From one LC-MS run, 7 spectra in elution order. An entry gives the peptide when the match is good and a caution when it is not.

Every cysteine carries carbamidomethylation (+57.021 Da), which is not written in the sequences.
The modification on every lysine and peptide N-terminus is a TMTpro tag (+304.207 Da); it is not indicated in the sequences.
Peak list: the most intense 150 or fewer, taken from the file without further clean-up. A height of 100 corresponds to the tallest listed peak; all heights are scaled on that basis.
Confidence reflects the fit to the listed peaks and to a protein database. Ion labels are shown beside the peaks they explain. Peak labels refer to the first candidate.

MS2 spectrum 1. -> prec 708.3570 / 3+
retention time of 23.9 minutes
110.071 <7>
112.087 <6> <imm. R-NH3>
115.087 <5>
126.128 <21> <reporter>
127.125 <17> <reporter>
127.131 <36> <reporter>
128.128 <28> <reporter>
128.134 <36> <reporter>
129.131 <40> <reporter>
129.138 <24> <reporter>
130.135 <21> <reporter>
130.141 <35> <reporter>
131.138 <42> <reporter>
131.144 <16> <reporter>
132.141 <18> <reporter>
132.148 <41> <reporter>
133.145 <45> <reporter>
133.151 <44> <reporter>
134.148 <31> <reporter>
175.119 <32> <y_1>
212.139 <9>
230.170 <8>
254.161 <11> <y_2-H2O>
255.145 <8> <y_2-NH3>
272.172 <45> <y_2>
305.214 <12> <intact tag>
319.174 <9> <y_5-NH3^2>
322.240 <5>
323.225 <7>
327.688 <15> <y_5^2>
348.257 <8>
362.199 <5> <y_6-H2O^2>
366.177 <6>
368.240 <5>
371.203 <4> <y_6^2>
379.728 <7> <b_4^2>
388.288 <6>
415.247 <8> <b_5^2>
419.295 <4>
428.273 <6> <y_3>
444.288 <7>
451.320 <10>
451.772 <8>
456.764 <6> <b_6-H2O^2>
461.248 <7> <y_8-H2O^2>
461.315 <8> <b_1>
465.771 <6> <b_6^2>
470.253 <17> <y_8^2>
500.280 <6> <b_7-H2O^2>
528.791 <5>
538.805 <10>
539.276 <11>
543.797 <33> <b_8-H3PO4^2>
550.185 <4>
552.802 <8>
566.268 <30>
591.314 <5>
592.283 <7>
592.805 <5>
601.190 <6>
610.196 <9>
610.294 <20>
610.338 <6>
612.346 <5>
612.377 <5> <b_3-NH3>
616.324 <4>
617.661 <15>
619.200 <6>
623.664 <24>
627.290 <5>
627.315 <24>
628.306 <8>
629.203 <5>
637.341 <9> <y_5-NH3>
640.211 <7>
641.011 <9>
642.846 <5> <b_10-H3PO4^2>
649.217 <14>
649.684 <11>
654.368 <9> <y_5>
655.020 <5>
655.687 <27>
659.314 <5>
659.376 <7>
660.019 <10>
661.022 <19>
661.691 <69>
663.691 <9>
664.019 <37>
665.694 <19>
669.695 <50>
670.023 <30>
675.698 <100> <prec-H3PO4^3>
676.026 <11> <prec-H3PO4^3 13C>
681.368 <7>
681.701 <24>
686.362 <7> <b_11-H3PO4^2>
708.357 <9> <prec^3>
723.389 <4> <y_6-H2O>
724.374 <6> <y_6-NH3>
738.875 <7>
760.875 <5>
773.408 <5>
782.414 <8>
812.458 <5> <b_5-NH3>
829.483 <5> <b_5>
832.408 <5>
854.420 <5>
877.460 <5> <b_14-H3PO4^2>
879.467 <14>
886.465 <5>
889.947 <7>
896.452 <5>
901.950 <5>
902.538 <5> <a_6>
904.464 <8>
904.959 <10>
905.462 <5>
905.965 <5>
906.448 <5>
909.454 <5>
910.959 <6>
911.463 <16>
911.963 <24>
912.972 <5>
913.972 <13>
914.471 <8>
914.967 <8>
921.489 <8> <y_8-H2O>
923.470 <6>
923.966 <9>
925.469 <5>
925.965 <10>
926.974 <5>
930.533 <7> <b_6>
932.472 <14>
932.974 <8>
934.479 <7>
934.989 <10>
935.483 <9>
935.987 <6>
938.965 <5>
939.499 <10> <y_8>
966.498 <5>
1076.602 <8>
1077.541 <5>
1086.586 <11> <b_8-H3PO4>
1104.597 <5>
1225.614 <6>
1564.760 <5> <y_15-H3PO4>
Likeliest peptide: RPAEATSS[Phospho]PTSPERPR - 0.70; alternatively RPAEATSSPTS[Phospho]PERPR - 0.15; alternatively RPAEATS[Phospho]SPTSPERPR - 0.05

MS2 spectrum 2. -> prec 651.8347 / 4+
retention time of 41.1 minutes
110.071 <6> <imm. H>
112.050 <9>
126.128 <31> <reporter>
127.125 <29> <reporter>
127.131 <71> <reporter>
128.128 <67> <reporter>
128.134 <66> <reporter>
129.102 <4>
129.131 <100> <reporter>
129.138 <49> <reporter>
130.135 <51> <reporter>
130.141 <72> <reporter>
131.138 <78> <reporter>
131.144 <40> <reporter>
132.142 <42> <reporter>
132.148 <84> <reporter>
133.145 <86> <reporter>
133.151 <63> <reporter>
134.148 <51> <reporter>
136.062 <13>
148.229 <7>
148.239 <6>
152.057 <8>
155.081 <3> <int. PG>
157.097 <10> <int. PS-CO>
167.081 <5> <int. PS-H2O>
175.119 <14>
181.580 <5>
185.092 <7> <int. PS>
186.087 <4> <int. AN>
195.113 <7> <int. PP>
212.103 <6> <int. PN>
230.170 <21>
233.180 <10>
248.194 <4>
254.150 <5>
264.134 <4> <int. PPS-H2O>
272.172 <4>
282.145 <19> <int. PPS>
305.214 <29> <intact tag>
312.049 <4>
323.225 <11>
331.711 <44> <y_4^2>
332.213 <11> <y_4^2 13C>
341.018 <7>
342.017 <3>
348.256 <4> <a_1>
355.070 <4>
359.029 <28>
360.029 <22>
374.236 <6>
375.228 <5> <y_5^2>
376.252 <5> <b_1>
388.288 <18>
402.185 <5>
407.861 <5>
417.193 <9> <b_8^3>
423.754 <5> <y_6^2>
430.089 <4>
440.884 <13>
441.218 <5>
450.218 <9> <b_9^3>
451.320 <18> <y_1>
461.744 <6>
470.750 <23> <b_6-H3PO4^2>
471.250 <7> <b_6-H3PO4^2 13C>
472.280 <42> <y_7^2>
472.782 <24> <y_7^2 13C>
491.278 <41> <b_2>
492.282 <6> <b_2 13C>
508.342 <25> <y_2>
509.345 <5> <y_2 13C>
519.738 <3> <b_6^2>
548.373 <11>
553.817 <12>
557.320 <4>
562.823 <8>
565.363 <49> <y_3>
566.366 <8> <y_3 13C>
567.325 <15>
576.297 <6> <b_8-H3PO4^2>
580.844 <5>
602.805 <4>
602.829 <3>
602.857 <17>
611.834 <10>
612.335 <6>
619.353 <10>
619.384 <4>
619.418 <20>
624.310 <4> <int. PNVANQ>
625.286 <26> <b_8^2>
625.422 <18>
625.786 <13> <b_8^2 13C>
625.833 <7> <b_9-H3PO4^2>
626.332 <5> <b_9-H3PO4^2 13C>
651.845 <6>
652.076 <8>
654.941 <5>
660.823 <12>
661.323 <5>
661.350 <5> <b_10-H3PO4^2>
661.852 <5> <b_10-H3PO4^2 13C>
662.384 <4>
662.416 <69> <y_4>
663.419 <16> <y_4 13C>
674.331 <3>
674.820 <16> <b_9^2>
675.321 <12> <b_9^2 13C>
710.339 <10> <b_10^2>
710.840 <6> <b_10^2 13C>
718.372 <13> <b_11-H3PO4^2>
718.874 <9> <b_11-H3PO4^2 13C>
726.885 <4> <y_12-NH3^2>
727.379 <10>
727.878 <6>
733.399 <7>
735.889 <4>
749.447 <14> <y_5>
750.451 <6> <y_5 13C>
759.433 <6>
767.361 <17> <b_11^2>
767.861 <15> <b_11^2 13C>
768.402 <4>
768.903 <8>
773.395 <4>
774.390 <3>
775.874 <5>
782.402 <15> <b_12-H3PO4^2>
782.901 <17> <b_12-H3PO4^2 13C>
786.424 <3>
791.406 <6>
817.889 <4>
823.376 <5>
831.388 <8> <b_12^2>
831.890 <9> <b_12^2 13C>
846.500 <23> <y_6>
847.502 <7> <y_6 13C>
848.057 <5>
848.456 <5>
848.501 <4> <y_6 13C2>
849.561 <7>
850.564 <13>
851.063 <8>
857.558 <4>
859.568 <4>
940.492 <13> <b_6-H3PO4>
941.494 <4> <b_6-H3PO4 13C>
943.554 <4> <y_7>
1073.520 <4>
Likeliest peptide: ADHRSS[Phospho]PNVANQPPSPGGK - 0.85; alternatively ADHRS[Phospho]SPNVANQPPSPGGK - 0.15
Theoretical neutral mass: 2603.3103 Da
Explained intensity: 76%

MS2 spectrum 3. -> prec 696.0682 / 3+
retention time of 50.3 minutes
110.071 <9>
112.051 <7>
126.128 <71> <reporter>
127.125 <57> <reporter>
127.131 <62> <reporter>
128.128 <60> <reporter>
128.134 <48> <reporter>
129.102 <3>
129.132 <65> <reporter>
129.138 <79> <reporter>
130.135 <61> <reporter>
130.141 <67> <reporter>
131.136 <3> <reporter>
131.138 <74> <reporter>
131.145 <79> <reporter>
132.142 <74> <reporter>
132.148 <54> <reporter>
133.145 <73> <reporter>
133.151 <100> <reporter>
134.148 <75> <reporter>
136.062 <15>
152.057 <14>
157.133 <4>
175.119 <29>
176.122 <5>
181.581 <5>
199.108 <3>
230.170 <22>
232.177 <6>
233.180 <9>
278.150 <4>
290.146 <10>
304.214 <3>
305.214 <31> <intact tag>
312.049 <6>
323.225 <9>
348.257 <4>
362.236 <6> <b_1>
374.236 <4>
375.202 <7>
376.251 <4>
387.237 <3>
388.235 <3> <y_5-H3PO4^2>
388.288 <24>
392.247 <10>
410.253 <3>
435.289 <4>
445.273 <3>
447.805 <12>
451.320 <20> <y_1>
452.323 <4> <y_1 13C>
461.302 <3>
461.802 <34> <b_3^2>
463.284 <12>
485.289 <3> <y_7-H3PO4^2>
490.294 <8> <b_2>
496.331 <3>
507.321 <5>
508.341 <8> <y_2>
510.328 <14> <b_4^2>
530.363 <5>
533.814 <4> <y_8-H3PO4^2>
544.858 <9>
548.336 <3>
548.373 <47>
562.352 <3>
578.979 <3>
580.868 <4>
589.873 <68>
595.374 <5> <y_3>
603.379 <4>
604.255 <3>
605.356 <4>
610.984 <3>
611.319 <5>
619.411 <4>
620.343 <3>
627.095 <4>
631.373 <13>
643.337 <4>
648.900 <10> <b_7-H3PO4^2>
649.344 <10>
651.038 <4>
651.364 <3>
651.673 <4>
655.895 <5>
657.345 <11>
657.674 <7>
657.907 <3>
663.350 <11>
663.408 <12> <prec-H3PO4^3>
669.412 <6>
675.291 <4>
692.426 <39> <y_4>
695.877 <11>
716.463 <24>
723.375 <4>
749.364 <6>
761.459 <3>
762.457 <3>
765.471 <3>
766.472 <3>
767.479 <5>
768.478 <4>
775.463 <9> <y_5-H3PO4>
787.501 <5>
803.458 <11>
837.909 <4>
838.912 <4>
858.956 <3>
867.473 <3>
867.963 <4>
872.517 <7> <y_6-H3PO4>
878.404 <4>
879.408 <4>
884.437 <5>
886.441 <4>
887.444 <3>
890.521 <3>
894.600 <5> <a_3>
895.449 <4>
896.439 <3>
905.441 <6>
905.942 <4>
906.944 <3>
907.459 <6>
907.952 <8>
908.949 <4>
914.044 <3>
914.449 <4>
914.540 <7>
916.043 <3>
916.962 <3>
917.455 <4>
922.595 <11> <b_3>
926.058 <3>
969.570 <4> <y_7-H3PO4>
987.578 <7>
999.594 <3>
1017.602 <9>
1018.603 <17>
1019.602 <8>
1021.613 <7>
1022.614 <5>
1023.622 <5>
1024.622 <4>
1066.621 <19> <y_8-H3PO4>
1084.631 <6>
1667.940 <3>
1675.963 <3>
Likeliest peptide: GQKPPPT[Phospho]PSGK - 0.99
Theoretical neutral mass: 2085.1805 Da
Explained intensity: 63%

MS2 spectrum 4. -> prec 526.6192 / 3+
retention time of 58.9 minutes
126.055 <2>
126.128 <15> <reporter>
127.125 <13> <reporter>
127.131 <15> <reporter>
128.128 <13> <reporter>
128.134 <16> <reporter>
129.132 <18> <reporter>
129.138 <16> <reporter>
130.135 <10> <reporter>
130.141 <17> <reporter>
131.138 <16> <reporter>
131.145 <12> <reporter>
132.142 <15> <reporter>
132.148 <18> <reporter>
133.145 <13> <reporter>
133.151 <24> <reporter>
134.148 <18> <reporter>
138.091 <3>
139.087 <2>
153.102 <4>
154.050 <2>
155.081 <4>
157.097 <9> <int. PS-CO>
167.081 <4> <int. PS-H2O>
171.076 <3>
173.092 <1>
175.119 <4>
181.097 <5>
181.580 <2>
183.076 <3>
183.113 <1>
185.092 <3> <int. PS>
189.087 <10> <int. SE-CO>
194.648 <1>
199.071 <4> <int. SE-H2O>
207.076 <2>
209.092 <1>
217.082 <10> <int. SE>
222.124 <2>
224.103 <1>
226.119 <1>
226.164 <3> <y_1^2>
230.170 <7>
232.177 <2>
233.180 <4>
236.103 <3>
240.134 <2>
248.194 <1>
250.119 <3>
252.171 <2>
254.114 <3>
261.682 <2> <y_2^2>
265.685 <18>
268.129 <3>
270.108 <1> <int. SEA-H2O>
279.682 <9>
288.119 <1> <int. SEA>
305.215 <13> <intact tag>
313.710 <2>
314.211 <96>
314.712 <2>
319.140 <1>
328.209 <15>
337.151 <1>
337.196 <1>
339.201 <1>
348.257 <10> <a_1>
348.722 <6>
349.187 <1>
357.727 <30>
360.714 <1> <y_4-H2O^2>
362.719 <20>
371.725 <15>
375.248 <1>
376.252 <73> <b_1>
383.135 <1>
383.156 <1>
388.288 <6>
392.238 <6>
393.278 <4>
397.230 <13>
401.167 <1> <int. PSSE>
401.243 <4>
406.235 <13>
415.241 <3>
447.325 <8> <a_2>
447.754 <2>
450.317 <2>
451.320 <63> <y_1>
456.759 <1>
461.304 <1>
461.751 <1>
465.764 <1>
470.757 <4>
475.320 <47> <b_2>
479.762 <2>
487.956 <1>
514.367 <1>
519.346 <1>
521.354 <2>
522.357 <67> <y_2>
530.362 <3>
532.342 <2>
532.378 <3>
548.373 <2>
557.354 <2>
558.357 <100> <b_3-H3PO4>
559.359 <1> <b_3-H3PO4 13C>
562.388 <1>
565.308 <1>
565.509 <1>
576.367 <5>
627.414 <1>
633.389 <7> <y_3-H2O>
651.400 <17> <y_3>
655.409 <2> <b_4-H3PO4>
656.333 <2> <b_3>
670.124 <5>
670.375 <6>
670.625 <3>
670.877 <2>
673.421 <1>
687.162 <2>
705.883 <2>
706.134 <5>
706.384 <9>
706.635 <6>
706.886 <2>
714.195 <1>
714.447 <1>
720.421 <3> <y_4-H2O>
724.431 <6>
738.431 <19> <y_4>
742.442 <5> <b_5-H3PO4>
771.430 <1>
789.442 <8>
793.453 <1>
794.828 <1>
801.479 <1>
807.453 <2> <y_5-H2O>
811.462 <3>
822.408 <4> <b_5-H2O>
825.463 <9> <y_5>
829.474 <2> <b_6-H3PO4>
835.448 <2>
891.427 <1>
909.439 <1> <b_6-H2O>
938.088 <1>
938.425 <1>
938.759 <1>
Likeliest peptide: AVT[Phospho]PSSEAK - 0.99
Theoretical neutral mass: 1576.8359 Da
Explained intensity: 62%

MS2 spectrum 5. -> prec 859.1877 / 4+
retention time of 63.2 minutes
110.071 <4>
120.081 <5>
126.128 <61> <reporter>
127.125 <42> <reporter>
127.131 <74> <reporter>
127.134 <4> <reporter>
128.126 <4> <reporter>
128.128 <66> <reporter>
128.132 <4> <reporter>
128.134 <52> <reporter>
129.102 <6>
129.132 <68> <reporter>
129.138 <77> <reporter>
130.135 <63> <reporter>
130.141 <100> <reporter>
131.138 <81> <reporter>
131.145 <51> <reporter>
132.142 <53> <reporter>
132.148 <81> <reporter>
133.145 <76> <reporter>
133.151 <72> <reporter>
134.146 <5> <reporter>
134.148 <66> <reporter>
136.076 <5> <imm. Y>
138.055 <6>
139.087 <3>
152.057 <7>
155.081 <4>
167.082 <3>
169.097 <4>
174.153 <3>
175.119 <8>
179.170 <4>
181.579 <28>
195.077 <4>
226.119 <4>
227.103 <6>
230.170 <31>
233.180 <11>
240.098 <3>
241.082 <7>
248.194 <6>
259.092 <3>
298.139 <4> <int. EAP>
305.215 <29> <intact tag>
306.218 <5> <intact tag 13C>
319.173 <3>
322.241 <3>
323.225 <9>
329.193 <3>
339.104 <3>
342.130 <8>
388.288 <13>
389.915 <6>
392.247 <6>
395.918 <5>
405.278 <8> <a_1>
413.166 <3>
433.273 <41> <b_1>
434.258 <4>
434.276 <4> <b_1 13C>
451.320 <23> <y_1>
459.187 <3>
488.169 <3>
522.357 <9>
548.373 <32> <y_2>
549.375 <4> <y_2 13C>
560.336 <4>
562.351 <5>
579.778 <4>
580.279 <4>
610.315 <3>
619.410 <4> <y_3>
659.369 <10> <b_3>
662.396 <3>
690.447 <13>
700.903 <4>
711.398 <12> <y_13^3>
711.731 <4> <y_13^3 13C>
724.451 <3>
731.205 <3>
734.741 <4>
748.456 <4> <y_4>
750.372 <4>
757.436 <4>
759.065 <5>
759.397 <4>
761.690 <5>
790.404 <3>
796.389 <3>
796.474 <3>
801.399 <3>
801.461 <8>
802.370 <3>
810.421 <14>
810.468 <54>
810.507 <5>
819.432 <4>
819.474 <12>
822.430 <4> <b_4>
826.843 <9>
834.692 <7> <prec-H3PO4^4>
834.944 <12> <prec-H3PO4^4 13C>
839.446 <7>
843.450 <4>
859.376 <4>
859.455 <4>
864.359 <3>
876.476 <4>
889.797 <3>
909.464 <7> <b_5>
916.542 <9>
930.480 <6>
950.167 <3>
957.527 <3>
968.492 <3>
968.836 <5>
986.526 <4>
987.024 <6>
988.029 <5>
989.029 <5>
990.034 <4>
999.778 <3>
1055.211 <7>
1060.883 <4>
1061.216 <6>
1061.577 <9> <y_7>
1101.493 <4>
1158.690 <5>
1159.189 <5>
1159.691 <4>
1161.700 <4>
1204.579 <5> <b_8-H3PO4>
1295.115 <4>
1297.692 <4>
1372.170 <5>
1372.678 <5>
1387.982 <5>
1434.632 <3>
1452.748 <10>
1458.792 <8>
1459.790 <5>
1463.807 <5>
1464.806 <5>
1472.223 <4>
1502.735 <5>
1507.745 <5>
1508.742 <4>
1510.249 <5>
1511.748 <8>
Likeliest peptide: QPEYSPES[Phospho]PRCQPKPSEEAPK - 0.95
Theoretical neutral mass: 3432.7207 Da
Explained intensity: 67%

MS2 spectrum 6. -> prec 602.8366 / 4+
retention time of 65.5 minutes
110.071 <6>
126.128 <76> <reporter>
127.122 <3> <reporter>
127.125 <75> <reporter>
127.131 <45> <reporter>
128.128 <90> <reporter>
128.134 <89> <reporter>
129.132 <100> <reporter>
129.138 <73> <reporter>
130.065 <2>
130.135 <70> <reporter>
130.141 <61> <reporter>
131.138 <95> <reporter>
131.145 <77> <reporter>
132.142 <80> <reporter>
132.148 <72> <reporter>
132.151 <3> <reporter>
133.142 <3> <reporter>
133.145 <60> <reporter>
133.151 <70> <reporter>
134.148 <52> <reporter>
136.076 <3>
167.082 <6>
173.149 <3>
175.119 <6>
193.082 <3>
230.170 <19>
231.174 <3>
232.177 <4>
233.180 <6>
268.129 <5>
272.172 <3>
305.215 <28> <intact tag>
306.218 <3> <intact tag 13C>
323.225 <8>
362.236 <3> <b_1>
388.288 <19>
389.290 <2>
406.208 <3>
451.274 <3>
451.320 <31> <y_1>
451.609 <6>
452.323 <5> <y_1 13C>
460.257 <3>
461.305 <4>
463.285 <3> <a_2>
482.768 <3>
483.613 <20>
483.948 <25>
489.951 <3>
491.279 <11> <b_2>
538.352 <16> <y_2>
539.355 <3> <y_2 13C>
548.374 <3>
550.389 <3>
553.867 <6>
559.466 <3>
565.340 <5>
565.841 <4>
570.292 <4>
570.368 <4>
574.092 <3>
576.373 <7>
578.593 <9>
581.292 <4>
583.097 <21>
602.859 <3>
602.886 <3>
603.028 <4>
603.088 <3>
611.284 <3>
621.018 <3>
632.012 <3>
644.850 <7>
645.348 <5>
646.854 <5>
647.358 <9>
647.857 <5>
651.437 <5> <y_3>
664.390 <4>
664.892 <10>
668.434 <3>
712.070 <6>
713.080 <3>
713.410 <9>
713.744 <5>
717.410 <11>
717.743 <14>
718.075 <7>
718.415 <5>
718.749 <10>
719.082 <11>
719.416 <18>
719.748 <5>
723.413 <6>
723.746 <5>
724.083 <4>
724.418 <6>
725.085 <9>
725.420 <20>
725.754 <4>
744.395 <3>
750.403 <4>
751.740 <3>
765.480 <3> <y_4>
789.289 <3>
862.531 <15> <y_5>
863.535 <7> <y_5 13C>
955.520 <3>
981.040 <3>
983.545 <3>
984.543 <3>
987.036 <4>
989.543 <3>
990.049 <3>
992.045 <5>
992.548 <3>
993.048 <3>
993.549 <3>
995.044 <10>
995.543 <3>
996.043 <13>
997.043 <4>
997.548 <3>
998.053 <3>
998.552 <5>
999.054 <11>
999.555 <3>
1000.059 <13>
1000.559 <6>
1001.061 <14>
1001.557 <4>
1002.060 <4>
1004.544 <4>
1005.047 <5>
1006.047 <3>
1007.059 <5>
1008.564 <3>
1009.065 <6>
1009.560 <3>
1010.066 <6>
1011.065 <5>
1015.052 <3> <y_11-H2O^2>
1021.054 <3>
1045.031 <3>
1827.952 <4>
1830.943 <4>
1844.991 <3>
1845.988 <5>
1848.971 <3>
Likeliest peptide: GEWNRKS[Phospho]PNLSK - 0.90
Theoretical neutral mass: 2407.3195 Da
Explained intensity: 66%

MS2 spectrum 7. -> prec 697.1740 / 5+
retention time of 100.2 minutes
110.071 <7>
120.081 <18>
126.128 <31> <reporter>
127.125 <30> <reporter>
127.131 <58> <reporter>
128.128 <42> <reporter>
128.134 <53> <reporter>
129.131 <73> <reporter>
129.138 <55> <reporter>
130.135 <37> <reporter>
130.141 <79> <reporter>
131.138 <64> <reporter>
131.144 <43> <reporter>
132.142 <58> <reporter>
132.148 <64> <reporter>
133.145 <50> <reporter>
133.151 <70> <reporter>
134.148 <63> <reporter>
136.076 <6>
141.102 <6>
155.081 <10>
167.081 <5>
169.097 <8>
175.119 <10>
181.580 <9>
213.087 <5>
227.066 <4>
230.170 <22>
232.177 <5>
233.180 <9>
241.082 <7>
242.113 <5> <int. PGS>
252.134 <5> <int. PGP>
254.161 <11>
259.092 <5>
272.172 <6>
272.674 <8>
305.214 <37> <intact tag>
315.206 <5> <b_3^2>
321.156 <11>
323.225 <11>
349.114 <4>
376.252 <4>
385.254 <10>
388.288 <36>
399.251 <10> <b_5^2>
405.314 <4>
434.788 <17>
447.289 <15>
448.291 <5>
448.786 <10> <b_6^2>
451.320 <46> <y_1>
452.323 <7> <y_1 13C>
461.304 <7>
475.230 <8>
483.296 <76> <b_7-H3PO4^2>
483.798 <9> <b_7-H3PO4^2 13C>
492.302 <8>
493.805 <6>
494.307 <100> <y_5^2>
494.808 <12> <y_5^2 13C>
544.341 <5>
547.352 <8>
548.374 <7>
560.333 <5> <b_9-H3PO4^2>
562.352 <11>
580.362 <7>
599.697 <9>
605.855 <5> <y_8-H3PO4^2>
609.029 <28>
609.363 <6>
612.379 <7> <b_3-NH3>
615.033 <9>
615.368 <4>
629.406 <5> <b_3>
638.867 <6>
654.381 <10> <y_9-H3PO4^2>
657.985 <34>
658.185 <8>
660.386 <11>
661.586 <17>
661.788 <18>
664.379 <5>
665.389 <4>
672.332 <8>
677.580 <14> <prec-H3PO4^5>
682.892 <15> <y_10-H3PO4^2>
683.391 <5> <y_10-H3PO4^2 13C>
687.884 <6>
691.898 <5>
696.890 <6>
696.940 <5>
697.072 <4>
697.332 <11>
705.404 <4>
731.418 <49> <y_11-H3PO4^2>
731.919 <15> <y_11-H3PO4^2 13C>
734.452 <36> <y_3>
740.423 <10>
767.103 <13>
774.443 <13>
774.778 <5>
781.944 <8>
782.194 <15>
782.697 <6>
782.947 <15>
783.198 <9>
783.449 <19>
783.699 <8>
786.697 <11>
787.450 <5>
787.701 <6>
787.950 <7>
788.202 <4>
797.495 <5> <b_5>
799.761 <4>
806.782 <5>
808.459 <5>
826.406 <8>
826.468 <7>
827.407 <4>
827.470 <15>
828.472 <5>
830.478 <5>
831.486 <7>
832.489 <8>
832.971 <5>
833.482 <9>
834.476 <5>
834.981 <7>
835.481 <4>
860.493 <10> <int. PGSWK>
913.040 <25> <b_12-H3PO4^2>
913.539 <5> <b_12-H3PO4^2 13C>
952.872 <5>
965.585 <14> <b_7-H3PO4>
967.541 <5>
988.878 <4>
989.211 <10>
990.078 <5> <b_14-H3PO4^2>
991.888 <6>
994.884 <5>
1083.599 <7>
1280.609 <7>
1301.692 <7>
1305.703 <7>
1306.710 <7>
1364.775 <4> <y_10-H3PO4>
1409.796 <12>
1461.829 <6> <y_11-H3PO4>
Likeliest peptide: RPAPAVS[Phospho]PGSWKPGPPGS[Phospho]PRPWK - 0.99
Theoretical neutral mass: 3480.8407 Da
Explained intensity: 62%

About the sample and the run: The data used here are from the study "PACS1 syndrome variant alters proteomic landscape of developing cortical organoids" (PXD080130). This one is from Homo sapiens. Organoids were sonicated and digested with trypsin on S-Traps, then labelled in five TMTpro 16-plexes with a pooled reference channel. Peptides were split for high-pH reverse-phase fractionation (8 fractions) and Fe-NTA phosphopeptide enrichment (5 fractions), then analysed on an Orbitrap Fusion Lumos. Conditions of this sample: material: cortical organoids. Digestion: trypsin. Measured on Orbitrap Fusion Lumos (HCD).